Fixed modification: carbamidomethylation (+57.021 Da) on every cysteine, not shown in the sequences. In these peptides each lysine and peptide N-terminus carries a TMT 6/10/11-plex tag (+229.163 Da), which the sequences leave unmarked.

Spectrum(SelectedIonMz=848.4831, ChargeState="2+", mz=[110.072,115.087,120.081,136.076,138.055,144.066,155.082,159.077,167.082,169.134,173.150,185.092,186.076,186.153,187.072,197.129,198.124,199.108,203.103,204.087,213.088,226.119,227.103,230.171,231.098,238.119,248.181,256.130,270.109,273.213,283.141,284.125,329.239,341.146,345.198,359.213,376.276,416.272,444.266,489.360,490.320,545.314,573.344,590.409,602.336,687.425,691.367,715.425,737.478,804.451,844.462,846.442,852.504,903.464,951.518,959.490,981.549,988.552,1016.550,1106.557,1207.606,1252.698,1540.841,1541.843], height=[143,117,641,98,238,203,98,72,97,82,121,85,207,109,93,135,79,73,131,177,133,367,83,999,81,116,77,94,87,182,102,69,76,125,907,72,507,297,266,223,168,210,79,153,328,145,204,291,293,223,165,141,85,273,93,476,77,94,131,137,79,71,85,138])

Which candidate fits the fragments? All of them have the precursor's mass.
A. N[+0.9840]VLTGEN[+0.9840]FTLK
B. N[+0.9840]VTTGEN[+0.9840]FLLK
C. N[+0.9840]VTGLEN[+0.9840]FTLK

C
Match counts for b and y ions: 14 for A, 7 for B and 16 for C.

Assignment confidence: almost certain
Peak annotations: immonium F = 120.081, internal-TG = 159.077, whole tag = 230.171, b1 = 345.198, y1 = 376.276, a2 = 416.272, b2 = 444.266, y2 = 489.360, b3 = 545.314, y3 = 590.409, b4 = 602.336, a5 = 687.425, b5 = 715.425, y4 = 737.478, b6 = 844.462, y5 = 852.504, b7 = 959.490, y6 = 981.549, b8 = 1106.557, b9 = 1207.606, y9 = 1252.698